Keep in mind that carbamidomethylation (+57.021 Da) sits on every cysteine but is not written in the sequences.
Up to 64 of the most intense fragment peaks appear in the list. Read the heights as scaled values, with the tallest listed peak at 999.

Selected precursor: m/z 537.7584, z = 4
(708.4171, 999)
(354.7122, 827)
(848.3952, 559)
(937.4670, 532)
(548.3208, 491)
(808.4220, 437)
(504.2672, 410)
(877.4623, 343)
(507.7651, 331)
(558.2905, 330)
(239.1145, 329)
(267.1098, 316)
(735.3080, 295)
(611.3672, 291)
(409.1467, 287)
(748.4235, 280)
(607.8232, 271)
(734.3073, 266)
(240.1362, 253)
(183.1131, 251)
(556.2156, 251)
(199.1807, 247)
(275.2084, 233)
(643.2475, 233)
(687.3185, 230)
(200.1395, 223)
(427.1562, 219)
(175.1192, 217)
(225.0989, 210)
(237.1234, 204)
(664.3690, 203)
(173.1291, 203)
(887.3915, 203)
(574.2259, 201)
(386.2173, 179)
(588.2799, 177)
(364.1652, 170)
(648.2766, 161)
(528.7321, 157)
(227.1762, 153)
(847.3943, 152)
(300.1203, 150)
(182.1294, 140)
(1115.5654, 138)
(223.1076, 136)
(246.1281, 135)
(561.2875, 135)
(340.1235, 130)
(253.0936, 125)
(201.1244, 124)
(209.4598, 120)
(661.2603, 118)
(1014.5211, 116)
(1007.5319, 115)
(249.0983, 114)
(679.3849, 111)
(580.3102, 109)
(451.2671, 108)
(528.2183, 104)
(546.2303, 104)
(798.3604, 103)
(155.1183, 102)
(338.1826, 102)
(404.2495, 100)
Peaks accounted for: y2 +KK at 275.21 | y3 +E at 404.25 | y7 at 748.42 | y8 +E at 877.46 | y9 +H at 1014.52 | y9++ at 507.77 | y10 +T at 1115.57 | y10++ at 558.29 | y11++ +V at 607.82 | y12++ +L at 664.37 | b2 +[+27.9949]-SH at 253.09 | b3 +S at 340.12 | b4 +S at 427.16 | b5 +F at 574.23 | b6 +S at 661.26 | b4-H2O at 409.15 | b5-H2O at 556.22 | b6-H2O at 643.25 | a2 at 225.10 | a5 at 546.23 | internal VTH at 338.18 | internal LVTH at 451.27
Matches:
* [+27.9949]-SHSSFSCLVTHEGSTVEKK: very low
* S[+27.9949]HSSFSCLVTHEGSTVEKK: very low
* SHS[+27.9949]SFSCLVTHEGSTVEKK: very low
Observed mass: 2147.004 Da

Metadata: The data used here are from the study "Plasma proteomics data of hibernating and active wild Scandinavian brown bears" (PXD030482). Organism of origin: Ursus arctos arctos. The protease used was trypsin. The instrument in this experiment was Q Exactive HF; ions were fragmented by HCD.